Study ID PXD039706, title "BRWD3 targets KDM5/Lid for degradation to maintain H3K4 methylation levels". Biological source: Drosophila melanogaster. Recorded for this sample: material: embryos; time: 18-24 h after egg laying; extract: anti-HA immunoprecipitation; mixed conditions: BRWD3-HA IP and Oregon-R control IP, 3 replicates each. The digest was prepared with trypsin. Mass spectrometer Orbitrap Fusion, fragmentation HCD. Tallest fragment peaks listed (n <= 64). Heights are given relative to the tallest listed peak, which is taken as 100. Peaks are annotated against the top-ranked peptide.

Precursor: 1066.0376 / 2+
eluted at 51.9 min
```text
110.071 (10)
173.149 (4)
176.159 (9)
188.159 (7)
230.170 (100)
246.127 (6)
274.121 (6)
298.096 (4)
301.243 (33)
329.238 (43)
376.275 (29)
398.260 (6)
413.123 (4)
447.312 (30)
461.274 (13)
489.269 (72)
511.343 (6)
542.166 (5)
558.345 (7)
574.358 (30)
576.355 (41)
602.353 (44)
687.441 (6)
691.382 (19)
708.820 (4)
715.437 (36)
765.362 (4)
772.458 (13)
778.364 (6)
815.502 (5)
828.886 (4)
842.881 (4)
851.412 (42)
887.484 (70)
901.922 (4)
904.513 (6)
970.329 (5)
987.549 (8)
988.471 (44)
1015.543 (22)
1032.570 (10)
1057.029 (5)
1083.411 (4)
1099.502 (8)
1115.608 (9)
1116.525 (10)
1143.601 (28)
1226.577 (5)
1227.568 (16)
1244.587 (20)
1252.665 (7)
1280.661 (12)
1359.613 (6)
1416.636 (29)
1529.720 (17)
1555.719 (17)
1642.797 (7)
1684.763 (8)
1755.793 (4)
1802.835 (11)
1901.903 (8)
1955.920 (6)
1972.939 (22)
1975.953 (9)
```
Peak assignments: {"376.28": "y1+", "447.31": "y2+", "576.36": "y3+", "691.38": "y4+", "851.41": "y5+", "988.47": "y6+", "1116.53": "y7+", "1244.59": "y8+", "1359.61": "y9+", "1416.64": "y10+", "708.82": "y10++", "1529.72": "y11+", "765.36": "y11++", "1642.80": "y12+", "1802.84": "y13+", "901.92": "y13++", "329.24": "b1+", "489.27": "b2+", "602.35": "b3+", "715.44": "b4+", "772.46": "b5+", "887.48": "b6+", "1015.54": "b7+", "1143.60": "b8+", "1280.66": "b9+", "1555.72": "b11+", "778.36": "b11++", "1684.76": "b12+", "842.88": "b12++", "1755.79": "b13+", "558.35": "y3-H2O+", "1099.50": "y7-NH3+", "1226.58": "y8-H2O+", "1227.57": "y8-NH3+", "301.24": "a1+", "461.27": "a2+", "574.36": "a3+", "687.44": "a4+", "987.55": "a7+", "1115.61": "a8+", "1252.67": "a9+", "1057.03": "precursor-H2O++", "246.13": "int C[Carbamidomethyl]I-CO", "274.12": "int C[Carbamidomethyl]I", "298.10": "int HC[Carbamidomethyl]", "413.12": "int HC[Carbamidomethyl]D", "542.17": "int HC[Carbamidomethyl]DE", "110.07": "imm. H", "230.17": "cleaved tag"}
Matches:
1. [TMT6plex]-VC[Carbamidomethyl]ILGDQQHC[Carbamidomethyl]DEAK[TMT6plex] [firm]
Mods: a TMT 6/10/11-plex tag on the N-terminus, carbamidomethylation on C2, carbamidomethylation on C10 and a TMT 6/10/11-plex tag on K14
Elemental formula: C83[13C]8H149N23[15N]2O29S2
Theoretical neutral mass: 2130.0604 Da
Protein: Large ribosomal subunit protein uL1 (RpL10Ab, Q9VTP4)
Residues: 65-78
Observed mass: 2130.061 Da
Order not shown by the fragments: none